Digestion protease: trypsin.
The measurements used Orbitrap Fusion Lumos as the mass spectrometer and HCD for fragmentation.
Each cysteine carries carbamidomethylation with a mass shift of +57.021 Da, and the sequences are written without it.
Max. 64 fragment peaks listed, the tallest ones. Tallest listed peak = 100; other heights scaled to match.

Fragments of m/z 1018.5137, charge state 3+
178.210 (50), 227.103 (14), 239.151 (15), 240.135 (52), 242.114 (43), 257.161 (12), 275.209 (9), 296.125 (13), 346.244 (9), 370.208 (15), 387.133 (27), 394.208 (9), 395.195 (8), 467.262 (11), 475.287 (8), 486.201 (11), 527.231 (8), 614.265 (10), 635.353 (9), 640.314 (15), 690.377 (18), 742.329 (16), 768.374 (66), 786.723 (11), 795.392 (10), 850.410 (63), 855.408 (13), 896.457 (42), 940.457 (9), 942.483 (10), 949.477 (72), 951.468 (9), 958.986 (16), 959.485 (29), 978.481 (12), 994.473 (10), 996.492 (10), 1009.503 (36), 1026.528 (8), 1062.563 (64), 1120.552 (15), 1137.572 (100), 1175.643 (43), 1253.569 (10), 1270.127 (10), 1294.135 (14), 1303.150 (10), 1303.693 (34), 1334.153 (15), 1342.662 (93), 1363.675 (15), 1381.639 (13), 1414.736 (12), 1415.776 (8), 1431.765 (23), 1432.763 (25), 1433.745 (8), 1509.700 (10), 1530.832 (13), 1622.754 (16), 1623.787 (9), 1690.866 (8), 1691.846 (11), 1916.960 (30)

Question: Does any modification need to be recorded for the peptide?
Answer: Yes, the peptide bears acetylation on the N-terminus.

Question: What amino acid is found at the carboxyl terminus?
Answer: K, that is, lysine.

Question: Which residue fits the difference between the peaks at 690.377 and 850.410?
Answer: Difference 160.033, in line with cysteine (C) with carbamidomethylation (residue mass 160.031).

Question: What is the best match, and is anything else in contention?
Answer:
* (+42.01)-AQKPPACTLQPECVQQLLVCSQEAKK (0.99)

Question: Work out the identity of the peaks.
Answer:
275.209 → y(2)
346.244 → y(3)
475.287 → y(4)
690.377 → y(6)
850.410 → y(7)
949.477 → y(8)
1062.563 → y(9)
1175.643 → y(10)
1303.693 → y(11)
1431.765 → y(12)
1530.832 → y(13)
1690.866 → y(14)
1916.960 → y(16)
958.986 → y(16)^2+
1294.135 → y(22)^2+
1342.662 → y(23)^2+
242.114 → b(2)
370.208 → b(3)
467.262 → b(4)
635.353 → b(6)
795.392 → b(7)
1009.503 → b(9)
1137.572 → b(10)
1363.675 → b(12)
1622.754 → b(14)
996.492 → b(17)^2+
1414.736 → y(12)-NH3
1334.153 → y(23)-NH3^2+
1120.552 → b(10)-NH3
1381.639 → b(24)-NH3^2+
227.103 → PE internal
257.161 → QK internal
387.133 → PEC internal
486.201 → PECV internal
527.231 → PPACT internal
614.265 → PECVQ internal
640.314 → PPACTL internal
959.485 → y(16)^2+ isotope
1432.763 → y(12) isotope

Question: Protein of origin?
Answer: Cytidine deaminase (CDA, A0A5F8AKG9), residues 2 to 27 (shared; other genes: 1).